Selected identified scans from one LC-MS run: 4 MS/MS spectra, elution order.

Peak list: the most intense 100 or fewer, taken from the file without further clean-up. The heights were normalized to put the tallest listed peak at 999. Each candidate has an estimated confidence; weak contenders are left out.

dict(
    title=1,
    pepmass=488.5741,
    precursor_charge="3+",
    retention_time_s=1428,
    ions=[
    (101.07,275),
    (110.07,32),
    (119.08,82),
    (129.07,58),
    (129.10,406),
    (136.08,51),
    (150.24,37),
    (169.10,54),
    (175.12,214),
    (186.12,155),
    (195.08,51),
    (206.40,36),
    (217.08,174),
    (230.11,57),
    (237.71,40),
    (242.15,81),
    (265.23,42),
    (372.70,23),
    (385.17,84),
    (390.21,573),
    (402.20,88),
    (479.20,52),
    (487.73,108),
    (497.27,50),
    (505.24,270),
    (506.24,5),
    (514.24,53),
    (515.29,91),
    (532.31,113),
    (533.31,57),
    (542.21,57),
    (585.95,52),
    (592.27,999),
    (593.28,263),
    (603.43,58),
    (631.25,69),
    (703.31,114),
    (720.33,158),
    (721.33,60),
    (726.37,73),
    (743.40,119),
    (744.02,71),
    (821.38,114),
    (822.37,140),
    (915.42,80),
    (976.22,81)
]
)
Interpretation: GKSELQTQSDSQR
ID confidence: 99%
Matched intensity: 67%
Matched peaks:
m/z 175.12: y1
m/z 390.21: y3
m/z 505.24: y4
m/z 592.27: y5
m/z 720.33: y6
m/z 821.38: y7
m/z 186.12: b2
m/z 402.20: b4
m/z 515.29: b5
m/z 372.70: b7(2+)
m/z 703.31: y6-NH3
m/z 169.10: b2-NH3
m/z 385.17: b4-NH3
m/z 497.27: b5-H2O
m/z 726.37: b7-H2O
m/z 217.08: int SE
m/z 230.11: int QT
m/z 242.15: int LQ
m/z 101.07: Imm-Q
m/z 593.28: y5 isotope
m/z 721.33: y6 isotope

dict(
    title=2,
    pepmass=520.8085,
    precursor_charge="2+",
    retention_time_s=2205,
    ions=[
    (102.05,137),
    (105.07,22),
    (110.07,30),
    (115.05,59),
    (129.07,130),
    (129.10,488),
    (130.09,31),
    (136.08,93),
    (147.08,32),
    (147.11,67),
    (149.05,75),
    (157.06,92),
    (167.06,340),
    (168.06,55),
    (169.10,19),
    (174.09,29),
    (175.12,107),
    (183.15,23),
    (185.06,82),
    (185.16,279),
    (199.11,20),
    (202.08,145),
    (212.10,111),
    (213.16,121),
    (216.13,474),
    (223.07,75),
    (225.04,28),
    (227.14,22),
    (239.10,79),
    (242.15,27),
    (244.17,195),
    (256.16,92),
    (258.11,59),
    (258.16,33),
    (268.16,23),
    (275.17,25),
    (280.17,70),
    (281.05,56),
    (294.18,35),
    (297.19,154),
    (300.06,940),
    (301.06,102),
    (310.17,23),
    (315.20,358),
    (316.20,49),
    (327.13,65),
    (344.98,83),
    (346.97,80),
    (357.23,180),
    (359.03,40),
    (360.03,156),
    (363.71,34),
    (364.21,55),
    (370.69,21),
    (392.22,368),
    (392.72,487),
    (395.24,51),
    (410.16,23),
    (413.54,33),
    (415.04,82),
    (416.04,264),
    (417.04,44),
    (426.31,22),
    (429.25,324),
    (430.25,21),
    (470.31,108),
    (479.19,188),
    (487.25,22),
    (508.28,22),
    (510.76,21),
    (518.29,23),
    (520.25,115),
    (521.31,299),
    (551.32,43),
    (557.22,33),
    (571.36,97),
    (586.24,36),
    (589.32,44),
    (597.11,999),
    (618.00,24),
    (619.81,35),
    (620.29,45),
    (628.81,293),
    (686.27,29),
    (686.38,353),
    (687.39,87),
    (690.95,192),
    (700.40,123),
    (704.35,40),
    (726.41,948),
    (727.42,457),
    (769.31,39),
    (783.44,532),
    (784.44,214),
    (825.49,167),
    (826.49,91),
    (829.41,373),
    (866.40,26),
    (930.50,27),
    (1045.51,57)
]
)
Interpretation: SKVPSLPNAK
ID confidence: 95%
Matched intensity: 26%
Matched peaks:
m/z 147.11: y1
m/z 429.25: y4
m/z 726.41: y7
m/z 363.71: y7(2+)
m/z 825.49: y8
m/z 216.13: b2
m/z 315.20: b3
m/z 129.10: y1-H2O
m/z 130.09: y1-NH3
m/z 199.11: b2-NH3
m/z 297.19: b3-H2O
m/z 316.20: b3 isotope
m/z 430.25: y4 isotope
m/z 727.42: y7 isotope
m/z 826.49: y8 isotope

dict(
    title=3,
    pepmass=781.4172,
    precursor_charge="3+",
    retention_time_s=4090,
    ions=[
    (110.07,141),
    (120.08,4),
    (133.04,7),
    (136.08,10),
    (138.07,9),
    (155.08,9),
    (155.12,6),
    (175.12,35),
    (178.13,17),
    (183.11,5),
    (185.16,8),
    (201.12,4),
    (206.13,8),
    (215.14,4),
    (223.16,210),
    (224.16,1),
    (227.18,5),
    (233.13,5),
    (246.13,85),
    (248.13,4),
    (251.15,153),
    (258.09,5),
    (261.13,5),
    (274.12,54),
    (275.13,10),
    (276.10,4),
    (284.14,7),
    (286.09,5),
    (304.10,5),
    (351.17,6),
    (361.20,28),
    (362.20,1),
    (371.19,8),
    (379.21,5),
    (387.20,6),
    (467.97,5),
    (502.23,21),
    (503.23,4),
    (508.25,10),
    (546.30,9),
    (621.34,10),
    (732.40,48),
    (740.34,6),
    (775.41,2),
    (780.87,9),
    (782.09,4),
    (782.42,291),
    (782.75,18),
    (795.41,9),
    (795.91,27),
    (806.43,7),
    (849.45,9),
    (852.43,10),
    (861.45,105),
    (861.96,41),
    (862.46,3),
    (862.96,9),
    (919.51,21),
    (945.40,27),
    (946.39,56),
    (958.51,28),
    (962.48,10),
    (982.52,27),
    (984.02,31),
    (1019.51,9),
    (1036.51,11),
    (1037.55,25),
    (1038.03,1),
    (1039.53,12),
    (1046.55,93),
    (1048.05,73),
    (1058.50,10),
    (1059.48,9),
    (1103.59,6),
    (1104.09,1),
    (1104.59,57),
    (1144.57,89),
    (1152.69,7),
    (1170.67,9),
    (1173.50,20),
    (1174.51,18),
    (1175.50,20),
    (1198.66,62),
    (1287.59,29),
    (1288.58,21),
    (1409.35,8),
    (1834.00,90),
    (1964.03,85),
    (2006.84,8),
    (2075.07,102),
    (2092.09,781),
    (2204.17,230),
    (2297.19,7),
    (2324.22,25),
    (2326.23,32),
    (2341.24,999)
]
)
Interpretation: HIQELPRPGAVPWESVSANVR
ID confidence: 90%
Matched intensity: 42%
Matched peaks:
m/z 175.12: y1
m/z 546.30: y5
m/z 732.40: y7
m/z 1144.57: y10
m/z 1964.03: y18
m/z 982.52: y18(2+)
m/z 2092.09: y19
m/z 1046.55: y19(2+)
m/z 251.15: b2
m/z 379.21: b3
m/z 508.25: b4
m/z 621.34: b5
m/z 1198.66: b11
m/z 2075.07: y19-NH3
m/z 1037.55: y19-H2O(2+)
m/z 1038.03: y19-NH3(2+)
m/z 361.20: b3-H2O
m/z 223.16: a2
m/z 1170.67: a11
m/z 775.41: precursor-H2O(3+)
m/z 155.08: int PG
m/z 284.14: int PW
m/z 371.19: int IQE
m/z 110.07: Imm-H
m/z 224.16: a2 isotope
m/z 362.20: b3-H2O isotope

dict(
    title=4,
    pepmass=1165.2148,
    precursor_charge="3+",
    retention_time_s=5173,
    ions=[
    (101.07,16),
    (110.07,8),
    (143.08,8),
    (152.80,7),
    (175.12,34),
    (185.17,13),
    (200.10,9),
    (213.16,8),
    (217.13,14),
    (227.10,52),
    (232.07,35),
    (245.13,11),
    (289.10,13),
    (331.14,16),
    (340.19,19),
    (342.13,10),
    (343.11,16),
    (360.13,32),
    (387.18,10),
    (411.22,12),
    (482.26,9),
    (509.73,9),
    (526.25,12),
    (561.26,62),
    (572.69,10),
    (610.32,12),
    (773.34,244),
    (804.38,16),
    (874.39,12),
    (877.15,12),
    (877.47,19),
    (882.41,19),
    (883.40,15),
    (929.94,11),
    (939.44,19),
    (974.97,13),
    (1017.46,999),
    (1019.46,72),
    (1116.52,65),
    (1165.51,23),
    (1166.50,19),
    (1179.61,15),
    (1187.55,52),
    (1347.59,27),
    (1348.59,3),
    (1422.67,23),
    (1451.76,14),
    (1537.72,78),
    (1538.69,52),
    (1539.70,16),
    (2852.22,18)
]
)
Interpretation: LVELILHMDDDQDPELAAQC[Carbamidomethyl]AVPFPDQEER
ID confidence: 90%
Matched intensity: 83%
Matched peaks:
m/z 175.12: y1
m/z 561.26: y4
m/z 773.34: y6
m/z 387.18: y6(2+)
m/z 1017.46: y8
m/z 1116.52: y9
m/z 1187.55: y10
m/z 1347.59: y11
m/z 213.16: b2
m/z 1179.61: b10
m/z 1422.67: b12
m/z 1537.72: b13
m/z 882.41: b15(2+)
m/z 929.94: b16-H2O(2+)
m/z 185.17: a2
m/z 143.08: int AA
m/z 200.10: int AQ
m/z 217.13: int PF-CO
m/z 227.10: int PE
m/z 232.07: int C[Carbamidomethyl]A
m/z 245.13: int PF
m/z 289.10: int QC[Carbamidomethyl]
m/z 331.14: int C[Carbamidomethyl]AV
m/z 342.13: int DPE
m/z 360.13: int AQC[Carbamidomethyl]
m/z 411.22: int PELA
m/z 482.26: int PELAA
m/z 610.32: int PELAAQ
m/z 101.07: Imm-Q
m/z 110.07: Imm-H
m/z 1348.59: y11 isotope

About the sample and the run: This one is from Drosophila melanogaster. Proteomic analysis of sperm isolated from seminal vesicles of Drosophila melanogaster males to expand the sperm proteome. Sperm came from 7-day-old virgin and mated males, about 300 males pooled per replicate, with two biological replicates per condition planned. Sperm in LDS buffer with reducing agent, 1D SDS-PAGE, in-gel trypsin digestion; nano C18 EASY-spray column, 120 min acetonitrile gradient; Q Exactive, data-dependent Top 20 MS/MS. Conditions of this sample: strain: w1118; material: sperm from seminal vesicles; time: 7 days old; medium: cornmeal medium. Protease used: trypsin. Measured on Q Exactive.